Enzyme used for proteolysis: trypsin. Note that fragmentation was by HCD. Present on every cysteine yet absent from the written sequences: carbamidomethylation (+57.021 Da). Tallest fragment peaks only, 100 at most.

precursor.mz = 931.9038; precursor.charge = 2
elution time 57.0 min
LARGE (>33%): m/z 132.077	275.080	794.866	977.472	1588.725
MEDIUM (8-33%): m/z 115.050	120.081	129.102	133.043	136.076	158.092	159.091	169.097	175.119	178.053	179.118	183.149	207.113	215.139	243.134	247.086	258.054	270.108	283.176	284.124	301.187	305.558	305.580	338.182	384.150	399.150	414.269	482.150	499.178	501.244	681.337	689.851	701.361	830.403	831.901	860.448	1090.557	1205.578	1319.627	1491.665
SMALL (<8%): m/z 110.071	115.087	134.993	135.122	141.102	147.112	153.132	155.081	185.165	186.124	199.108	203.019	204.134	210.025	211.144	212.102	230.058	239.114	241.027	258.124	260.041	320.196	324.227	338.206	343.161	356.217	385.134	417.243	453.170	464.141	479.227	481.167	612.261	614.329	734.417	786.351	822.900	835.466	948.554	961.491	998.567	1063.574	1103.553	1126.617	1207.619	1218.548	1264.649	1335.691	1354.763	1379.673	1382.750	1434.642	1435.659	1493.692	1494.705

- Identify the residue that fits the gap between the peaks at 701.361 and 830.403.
  The spacing comes out at 129.042. That corresponds to glutamate (E), residue mass 129.043.

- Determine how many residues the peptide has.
  It contains 15 residues.

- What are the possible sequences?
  {"NCPGDNDIFESLYYR": "99%"}

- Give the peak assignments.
  - 175.119: y1
- 338.182: y2
- 501.244: y3
- 614.329: y4
- 701.361: y5
- 830.403: y6
- 977.472: y7
- 1090.557: y8
- 1205.578: y9
- 1319.627: y10
- 1434.642: y11
- 1491.665: y12
- 1588.725: y13
- 794.866: y13²⁺
- 275.080: b2
- 158.092: y1-NH3
- 786.351: y13-NH3²⁺
- 258.054: b2-NH3
- 247.086: a2
- 270.108: PGD internal
- 343.161: NDI internal
- 384.150: PGDN internal
- 499.178: PGDND internal
- 612.261: PGDNDI internal
- 120.081: immonium F
- 133.043: immonium C(cam)
- 136.076: immonium Y

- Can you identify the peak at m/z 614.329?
  The signal at m/z 614.329 corresponds to y4, namely the last 4 residues (LYYR), charge 1+.

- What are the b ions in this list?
  b2.

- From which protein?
  CCN family member 2 (Ccn2, P29268), residues 327 to 341 (not unique: other genes encoding it, 1).